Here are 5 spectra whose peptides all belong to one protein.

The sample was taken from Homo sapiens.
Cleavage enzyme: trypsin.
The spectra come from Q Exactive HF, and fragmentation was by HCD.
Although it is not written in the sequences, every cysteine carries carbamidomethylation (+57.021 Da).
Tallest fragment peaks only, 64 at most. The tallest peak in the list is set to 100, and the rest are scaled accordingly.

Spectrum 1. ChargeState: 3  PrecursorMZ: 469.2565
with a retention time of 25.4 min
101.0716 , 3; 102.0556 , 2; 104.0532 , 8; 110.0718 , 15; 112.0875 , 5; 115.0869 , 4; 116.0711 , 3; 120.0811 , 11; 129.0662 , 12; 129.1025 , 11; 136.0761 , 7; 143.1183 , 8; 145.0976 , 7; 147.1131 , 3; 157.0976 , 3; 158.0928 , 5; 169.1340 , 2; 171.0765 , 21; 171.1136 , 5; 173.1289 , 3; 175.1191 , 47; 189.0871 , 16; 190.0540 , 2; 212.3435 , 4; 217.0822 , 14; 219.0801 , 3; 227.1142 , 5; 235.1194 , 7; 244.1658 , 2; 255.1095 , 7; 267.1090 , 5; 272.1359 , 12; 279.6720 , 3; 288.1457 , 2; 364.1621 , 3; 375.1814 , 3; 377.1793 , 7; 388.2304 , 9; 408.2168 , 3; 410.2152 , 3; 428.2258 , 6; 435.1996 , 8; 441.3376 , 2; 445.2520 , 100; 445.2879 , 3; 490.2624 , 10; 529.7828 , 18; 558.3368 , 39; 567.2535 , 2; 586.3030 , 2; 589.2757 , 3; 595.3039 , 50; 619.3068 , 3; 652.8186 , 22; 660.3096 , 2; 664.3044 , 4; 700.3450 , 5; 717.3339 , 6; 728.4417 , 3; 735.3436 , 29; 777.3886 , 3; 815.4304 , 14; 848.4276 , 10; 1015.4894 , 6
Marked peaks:
- y1, 175.12
- y3, 388.23
- y4, 445.25
- y5, 558.34
- y5++, 279.67
- y7, 728.44
- b4, 435.20
- b8, 735.34
- b9, 848.43
- y1-NH3, 158.09
- y2-NH3, 272.14
- y4-NH3, 428.23
- b3-H2O, 288.15
- b6-H2O, 589.28
- b7-H2O, 660.31
- b8-H2O, 717.33
- internal-AG-CO, 101.07
- internal-AG, 129.07
- internal-GV-CO, 129.10
- internal-GI-CO, 143.12
- internal-GV, 157.10
- internal-GI, 171.11
- internal-PH, 235.12
- internal-HE, 267.11
- internal-PHE, 364.16
- imm(E), 102.06
- imm(H), 110.07
- imm(R-NH3), 112.09
Hits:
- APHEATAGIIGVNR (firm, 99%)

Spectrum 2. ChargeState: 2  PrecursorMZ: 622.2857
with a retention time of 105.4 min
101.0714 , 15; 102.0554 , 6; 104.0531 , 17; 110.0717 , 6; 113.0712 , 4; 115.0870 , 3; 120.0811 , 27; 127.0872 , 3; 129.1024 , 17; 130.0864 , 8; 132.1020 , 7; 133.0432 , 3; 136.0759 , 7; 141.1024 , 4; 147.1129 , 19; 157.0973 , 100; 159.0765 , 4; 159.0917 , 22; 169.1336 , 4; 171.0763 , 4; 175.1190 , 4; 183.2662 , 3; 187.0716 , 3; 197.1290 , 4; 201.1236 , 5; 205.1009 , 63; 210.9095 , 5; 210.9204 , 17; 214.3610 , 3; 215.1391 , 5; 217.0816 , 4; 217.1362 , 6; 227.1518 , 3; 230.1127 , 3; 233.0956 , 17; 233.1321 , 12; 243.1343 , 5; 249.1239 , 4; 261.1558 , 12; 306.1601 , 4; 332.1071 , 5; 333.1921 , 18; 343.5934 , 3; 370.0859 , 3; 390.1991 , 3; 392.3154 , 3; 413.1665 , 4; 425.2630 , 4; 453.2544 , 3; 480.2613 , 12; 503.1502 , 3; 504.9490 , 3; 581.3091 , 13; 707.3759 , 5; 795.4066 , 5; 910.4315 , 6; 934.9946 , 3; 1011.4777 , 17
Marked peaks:
- y1, 147.11
- y2, 333.19
- y3, 480.26
- y4, 581.31
- y6, 795.41
- y7, 910.43
- y8, 1011.48
- b2, 233.10
- y1-H2O, 129.10
- y1-NH3, 130.09
- a2, 205.10
- internal-VT, 201.12
- internal-TD, 217.08
- internal-TF, 249.12
- internal-TDD, 332.11
- imm(M), 104.05
- imm(F), 120.08
- imm(W), 159.09
Hits:
- TMTDDVTFWK (firm, 99%)

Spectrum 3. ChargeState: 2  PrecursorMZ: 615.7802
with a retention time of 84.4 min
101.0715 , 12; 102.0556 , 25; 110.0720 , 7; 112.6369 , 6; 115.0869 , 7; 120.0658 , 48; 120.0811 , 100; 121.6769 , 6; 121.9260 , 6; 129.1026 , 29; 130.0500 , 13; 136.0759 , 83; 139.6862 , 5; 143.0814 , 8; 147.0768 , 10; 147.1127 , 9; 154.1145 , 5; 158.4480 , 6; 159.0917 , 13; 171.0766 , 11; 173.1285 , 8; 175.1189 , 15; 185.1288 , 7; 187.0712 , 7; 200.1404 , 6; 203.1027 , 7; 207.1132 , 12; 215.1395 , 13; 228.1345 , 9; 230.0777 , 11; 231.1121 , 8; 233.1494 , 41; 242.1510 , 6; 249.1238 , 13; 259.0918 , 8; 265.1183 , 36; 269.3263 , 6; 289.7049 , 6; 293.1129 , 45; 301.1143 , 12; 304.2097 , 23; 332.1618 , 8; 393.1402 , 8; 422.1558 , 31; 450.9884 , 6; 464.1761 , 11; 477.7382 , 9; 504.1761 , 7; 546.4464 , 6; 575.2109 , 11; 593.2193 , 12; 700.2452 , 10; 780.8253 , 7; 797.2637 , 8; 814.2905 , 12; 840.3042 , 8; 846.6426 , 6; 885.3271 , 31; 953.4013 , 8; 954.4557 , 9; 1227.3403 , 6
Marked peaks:
- y1, 120.07
- y2, 233.15
- b2, 293.11
- b3, 422.16
- b5, 700.25
- b6, 814.29
- b7, 885.33
- y1-H2O, 102.06
- y2-H2O, 215.14
- b6-NH3, 797.26
- a2, 265.12
- internal-AI, 185.13
- internal-DN, 230.08
- internal-EE, 259.09
- internal-DNA, 301.11
- internal-YDN, 393.14
- internal-YDNA, 464.18
- imm(Y), 136.08
Hits:
- YEEYDNAIIT (firm, 99%)

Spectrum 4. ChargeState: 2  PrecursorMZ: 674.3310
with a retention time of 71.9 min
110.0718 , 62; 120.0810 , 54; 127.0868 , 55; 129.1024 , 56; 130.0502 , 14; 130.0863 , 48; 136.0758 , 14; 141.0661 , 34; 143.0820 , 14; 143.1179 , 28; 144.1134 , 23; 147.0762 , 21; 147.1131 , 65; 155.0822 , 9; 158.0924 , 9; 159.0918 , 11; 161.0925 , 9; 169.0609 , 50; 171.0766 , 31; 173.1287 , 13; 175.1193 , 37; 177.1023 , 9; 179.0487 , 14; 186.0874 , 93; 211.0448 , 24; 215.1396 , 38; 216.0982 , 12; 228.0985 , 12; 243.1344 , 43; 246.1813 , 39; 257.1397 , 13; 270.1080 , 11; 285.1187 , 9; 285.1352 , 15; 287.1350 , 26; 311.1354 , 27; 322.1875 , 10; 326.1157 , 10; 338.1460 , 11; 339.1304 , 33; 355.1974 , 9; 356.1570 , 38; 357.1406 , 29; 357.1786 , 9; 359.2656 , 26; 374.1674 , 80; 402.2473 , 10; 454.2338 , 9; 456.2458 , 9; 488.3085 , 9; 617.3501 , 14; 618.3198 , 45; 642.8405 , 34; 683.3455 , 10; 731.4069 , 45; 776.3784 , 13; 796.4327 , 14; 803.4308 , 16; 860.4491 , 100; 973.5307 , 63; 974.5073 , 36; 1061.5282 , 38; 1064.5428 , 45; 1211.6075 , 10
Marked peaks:
- y1, 147.11
- y2, 246.18
- y3, 359.27
- y4, 488.31
- y5, 617.35
- y6, 803.43
- y9, 1061.53
- b2, 186.09
- b3, 287.14
- b4, 374.17
- y1-H2O, 129.10
- y1-NH3, 130.09
- b2-NH3, 169.06
- b3-NH3, 270.11
- b4-H2O, 356.16
- b4-NH3, 357.14
- a2, 158.09
- imm(W), 159.09
Hits:
- ANTSGNWEELVK (firm, 99%)

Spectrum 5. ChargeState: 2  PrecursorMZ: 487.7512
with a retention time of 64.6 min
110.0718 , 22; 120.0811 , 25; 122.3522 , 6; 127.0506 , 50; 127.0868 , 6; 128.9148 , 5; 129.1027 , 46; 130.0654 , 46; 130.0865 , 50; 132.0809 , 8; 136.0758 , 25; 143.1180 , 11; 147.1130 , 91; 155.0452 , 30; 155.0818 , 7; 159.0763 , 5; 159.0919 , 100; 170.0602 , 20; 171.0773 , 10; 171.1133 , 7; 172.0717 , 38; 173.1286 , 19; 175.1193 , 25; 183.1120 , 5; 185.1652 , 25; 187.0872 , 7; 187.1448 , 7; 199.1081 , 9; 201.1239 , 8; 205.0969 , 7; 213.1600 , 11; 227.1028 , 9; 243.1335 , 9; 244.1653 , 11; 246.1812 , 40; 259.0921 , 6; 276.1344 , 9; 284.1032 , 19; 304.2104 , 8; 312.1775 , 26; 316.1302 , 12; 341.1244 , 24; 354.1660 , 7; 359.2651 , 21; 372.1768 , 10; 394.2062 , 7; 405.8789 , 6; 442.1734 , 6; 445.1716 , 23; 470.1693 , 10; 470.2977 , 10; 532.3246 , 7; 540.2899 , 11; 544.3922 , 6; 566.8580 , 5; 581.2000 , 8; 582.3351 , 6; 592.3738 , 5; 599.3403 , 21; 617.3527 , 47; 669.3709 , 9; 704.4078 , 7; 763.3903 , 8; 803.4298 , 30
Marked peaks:
- y1, 147.11
- y2, 246.18
- y3, 359.27
- y5, 617.35
- y6, 803.43
- b2, 172.07
- y1-H2O, 129.10
- y1-NH3, 130.09
- y4-H2O, 470.30
- y5-H2O, 599.34
- b2-NH3, 155.05
- b3-NH3, 341.12
- b4-NH3, 470.17
- internal-LV-CO, 185.17
- internal-LV, 213.16
- internal-EL, 243.13
- internal-EE, 259.09
- internal-WE, 316.13
- internal-EEL-H2O, 354.17
- internal-EEL, 372.18
- internal-WEE, 445.17
- imm(W), 159.09
Hits:
- GNWEELVK (firm, 99%)

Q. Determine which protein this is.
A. Clathrin heavy chain 1 (CLTC, Q00610).